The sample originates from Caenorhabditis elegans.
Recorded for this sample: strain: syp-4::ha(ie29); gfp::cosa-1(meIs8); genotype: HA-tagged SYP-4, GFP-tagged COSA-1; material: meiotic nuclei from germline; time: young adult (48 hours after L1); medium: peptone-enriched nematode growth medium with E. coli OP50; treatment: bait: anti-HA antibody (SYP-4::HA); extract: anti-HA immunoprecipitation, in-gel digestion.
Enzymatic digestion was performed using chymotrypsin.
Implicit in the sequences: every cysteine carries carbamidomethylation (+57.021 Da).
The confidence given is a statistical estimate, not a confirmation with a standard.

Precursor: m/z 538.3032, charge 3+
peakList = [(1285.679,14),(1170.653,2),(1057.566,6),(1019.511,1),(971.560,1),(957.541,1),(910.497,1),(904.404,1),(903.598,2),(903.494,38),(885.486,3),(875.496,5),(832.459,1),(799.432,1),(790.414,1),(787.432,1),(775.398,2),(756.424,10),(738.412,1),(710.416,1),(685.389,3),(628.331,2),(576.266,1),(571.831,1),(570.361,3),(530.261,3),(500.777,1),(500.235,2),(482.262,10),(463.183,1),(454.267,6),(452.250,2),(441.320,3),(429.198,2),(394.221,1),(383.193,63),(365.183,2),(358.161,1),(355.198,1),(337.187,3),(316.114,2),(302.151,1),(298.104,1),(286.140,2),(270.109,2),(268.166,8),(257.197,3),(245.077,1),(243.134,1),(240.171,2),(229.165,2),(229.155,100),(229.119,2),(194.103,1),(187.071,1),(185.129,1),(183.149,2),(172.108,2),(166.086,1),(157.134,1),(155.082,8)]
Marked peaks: 155.082 (internal PG); 157.134 (internal AI-CO); 185.129 (internal AI); 187.071 (internal DA); 229.119 (internal LD); 229.155 (y2); 240.171 (b2-NH3); 243.134 (internal IE); 245.077 (internal ED); 257.197 (b2); 268.166 (internal PGL); 286.140 (internal GLD); 298.104 (internal EDA-H2O); 302.151 (internal FPG); 316.114 (internal EDA); 358.161 (internal IED); 383.193 (internal PGLD); 429.198 (internal AIED); 441.320 (b4); 452.250 (b8 2+); 463.183 (internal EDAF); 482.262 (internal PGLDV); 500.777 (b9 2+); 570.361 (b5); 685.389 (b6); 738.412 (b7-H2O); 756.424 (b7); 875.496 (a8); 885.486 (b8-H2O); 903.494 (b8); 910.497 (y9-H2O); 1057.566 (b10); 1170.653 (b11); 1285.679 (b12)
Leading candidate: KKAIEDAFPGLDVPL - confident
Chemical formula: C75H121N17O22
Mass error: +0.3 ppm
Explained intensity: 87%
Bond coverage: 11 of 14
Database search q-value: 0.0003
Protein match: Probable arginine--tRNA ligase, cytoplasmic (rars-1, Q19825)
Position in protein: 138-152